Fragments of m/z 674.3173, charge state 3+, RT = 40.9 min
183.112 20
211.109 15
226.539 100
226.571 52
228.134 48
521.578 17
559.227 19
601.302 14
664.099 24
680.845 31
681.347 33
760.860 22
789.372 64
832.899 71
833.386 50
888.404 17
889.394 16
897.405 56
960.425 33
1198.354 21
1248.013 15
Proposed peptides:
  LNESGC[Carbamidomethyl]GNVIASERPMMR (0.90)
Modified residues: carbamidomethylation on C6
Chemical formula: C80H137N27O28S3
Monoisotopic mass: 2019.9289 Da
Matched intensity: 39%
Bonds covered: 4 of 17
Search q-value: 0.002
Cleavage: one end was not made by the enzyme
Annotation: 211.109: b2-NH3 | 228.134: b2 | 680.845: y12 2+ | 681.347: y12 2+ 13C | 760.860: y13 2+ | 789.372: y14 2+ | 889.394: y7-NH3 | 897.405: y16 2+

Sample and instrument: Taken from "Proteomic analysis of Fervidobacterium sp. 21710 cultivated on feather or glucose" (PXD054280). Proteins extracted by bead-beating, short SDS-PAGE migration, single band excised, cysteines alkylated, trypsin digestion; peptides analysed on Orbitrap Exploris 480 in data-dependent mode; spectral counting. Sample conditions: organism: Fervidobacterium sp; strain: DSM 21710; genome: CP126500. Proteolysis: trypsin. Instrument used: Orbitrap Exploris 480.